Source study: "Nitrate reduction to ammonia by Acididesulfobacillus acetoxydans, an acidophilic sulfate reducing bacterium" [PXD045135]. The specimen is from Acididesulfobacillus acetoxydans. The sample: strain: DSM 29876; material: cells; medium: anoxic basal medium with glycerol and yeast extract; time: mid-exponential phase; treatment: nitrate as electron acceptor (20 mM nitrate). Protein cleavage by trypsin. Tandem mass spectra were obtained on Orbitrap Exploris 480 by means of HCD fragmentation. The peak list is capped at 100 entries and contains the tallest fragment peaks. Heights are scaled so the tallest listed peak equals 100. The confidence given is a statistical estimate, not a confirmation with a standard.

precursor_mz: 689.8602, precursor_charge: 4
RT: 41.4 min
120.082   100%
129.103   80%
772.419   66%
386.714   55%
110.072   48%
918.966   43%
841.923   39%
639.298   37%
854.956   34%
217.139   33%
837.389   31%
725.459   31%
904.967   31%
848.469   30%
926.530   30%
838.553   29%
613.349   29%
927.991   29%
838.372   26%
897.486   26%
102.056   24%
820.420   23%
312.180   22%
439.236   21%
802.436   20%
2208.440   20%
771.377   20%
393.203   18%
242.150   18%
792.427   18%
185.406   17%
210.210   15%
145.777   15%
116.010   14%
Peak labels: 110.072: Imm-H | 639.298: y11 2+ | 837.389: y7 | 725.459: b7 | 838.553: b8 | 102.056: Imm-E | 312.180: y2
Top candidate: KIGVDVILVDAQDLPDLDPESPDHR, low, 60%